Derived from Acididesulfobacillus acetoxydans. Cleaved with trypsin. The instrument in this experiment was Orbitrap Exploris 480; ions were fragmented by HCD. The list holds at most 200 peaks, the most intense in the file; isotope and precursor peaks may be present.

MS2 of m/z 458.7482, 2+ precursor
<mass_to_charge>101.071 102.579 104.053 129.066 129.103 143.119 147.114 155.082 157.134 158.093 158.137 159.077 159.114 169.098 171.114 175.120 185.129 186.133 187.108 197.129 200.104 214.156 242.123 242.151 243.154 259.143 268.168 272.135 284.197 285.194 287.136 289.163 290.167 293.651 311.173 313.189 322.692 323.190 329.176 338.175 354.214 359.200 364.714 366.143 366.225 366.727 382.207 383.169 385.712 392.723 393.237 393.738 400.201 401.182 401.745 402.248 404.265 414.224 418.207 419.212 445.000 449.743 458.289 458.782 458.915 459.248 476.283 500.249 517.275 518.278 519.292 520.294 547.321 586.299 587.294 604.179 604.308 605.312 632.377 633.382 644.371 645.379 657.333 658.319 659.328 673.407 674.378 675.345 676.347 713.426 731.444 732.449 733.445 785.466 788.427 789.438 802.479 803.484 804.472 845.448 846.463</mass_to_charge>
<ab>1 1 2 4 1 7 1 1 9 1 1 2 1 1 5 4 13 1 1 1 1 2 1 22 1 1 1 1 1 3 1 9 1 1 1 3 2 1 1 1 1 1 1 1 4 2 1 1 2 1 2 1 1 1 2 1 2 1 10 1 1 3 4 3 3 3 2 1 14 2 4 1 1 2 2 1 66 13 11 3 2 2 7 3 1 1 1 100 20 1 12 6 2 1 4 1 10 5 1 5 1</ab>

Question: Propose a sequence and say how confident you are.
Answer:
- AGIASVENR, 99%

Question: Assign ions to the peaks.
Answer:
m/z 101.07: a2
m/z 129.07: b2
m/z 143.12: internal GI-CO
m/z 158.09: y1-NH3
m/z 159.08: internal AS
m/z 159.11: internal SV-CO
m/z 169.10: internal SV-H2O
m/z 171.11: internal GI
m/z 175.12: y1
m/z 187.11: internal SV
m/z 214.16: a3
m/z 242.15: b3
m/z 243.15: b3 isotope
m/z 259.14: y4^2+
m/z 272.14: y2-NH3
m/z 285.19: a4
m/z 289.16: y2
m/z 290.17: y2 isotope
m/z 293.65: y5-H2O^2+
m/z 313.19: b4
m/z 338.18: y6^2+
m/z 382.21: b5-H2O
m/z 385.71: y7-H2O^2+
m/z 401.18: y3-NH3
m/z 414.22: y8-H2O^2+
m/z 418.21: y3
m/z 419.21: y3 isotope
m/z 449.74: parent-H2O^2+
m/z 500.25: y4-NH3
m/z 517.28: y4
m/z 518.28: y4 isotope
m/z 586.30: y5-H2O
m/z 604.31: y5
m/z 605.31: y5 isotope
m/z 657.33: y6-H2O
m/z 658.32: y6-NH3
m/z 659.33: y6-NH3 isotope
m/z 675.35: y6
m/z 676.35: y6 isotope
m/z 788.43: y7
m/z 789.44: y7 isotope
m/z 845.45: y8
Another precursor seems to contribute: IAVLDRTK (2+, m/z 458.29): y1 147.11, b2 185.13, b3 284.20, y3 404.27, y4 519.29, y5 632.38, y6 731.44, y7 802.48